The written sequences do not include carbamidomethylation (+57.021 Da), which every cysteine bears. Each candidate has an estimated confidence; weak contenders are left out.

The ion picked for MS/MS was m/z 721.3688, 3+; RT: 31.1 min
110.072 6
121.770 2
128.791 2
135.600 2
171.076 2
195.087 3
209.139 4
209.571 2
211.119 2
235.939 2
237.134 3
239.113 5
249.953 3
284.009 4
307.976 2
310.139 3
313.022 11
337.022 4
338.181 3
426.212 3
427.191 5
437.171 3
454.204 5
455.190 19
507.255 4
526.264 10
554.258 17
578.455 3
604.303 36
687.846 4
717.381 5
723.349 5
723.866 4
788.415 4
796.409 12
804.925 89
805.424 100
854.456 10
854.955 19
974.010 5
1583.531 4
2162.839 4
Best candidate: SQ(deam)THVPNREPVQALPSSASR (prob. 85%)
Formula: C90H148N30O32; Cleavages seen: 6 of 19; From protein: RNA polymerase II elongation factor ELL3 (ELL3, Q9HB65); Precursor neutral mass: 2161.085 Da
Ions assigned: 110.072: H immonium; 209.139: int(HV-CO); 211.119: int(TH-CO); 237.134: int(HV); 239.113: int(TH); 338.181: int(THV); 427.191: a4; 437.171: b4-H2O; 455.190: b4; 507.255: y5; 526.264: a5; 554.258: b5; 604.303: y6; 687.846: b12++; 717.381: y7; 723.349: b13++; 788.415: y8; 796.409: y15-NH3++; 804.925: y15++; 805.424: y15++ isotope; 854.456: y16++; 854.955: y16++ isotope

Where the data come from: The sample derives from Homo sapiens. Protease: trypsin. Fragmentation type: HCD.